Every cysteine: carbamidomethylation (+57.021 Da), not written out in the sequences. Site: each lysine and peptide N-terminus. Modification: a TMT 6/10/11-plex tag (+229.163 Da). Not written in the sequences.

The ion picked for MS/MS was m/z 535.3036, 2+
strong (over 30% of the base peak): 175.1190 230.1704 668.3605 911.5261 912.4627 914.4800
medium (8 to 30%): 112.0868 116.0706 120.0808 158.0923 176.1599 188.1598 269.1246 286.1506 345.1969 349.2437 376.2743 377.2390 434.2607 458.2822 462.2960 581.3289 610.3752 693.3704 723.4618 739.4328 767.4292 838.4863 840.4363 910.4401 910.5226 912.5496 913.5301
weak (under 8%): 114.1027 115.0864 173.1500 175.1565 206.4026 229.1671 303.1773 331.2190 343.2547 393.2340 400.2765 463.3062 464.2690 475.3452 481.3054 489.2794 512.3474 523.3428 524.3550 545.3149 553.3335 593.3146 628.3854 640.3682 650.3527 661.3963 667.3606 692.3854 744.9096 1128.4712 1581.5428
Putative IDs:
1) FGFSVQR, high, 99%
Modifications: only the fixed ones; Calculated mass: 1068.5919 Da; Error: +0.7 ppm; Matched intensity: 44%; Bond coverage: 6 of 6; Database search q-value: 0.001; Source protein: GUN4-like domain-containing protein (Synpcc7942_1883, Q31M06); Order taken from the database: none
Ions assigned: Imm-R-NH3 112.0868, Imm-F 120.0808, y1-NH3 158.0923, y1 175.1190, tag ion 230.1704, y2-NH3 286.1506, y2 303.1773, a1 349.2437, b1 377.2390, b2 434.2607, y4 489.2794, a3 553.3335, b3 581.3289, a4 640.3682, b4-H2O 650.3527, b4 668.3605, y6 693.3704, a5 739.4328, b5 767.4292

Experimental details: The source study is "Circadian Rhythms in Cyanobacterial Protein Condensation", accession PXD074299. The sample was obtained from Synechococcus elongatus PCC 7942 = FACHB-805. The proteins had been digested by trypsin. Spectra from Orbitrap Fusion Lumos, fragmentation method HCD.